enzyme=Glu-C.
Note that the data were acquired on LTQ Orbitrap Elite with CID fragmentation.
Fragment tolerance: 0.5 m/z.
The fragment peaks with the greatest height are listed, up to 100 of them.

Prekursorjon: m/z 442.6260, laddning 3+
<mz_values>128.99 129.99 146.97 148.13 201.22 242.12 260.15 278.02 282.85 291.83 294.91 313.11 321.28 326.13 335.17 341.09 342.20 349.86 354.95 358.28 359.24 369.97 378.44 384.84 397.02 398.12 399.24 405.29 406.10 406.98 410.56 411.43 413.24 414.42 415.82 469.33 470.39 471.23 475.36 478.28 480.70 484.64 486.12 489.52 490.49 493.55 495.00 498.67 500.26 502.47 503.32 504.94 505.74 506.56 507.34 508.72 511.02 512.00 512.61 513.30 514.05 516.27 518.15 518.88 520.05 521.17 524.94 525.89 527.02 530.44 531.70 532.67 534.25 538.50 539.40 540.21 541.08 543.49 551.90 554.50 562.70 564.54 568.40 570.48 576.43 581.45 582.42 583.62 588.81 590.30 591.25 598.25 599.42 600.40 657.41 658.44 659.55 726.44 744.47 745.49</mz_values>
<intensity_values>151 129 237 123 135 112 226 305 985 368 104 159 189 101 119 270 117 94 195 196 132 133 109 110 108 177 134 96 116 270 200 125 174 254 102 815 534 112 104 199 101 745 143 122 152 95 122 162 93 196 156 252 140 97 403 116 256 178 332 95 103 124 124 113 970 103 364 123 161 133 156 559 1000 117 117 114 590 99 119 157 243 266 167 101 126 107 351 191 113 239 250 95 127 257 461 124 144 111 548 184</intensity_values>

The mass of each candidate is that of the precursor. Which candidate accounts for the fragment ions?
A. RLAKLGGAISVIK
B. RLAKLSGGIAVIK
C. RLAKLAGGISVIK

Which one? B, RLAKLSGGIAVIK. Match counts for b and y ions: 12 for A, 17 for B and 12 for C.

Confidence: 99%
Peak labels: y2 at 260.15, b5^2 at 291.83, b6^2 at 335.17, y3 at 359.24, b4 at 469.33, b10^2 at 484.64, y10^2 at 493.55, b11-H2O^2 at 524.94, b11^2 at 534.25, b5 at 582.42, y6 at 600.40, y7 at 657.41, y7 isotope at 658.44, b7 at 726.44, y8 at 744.47, y8 isotope at 745.49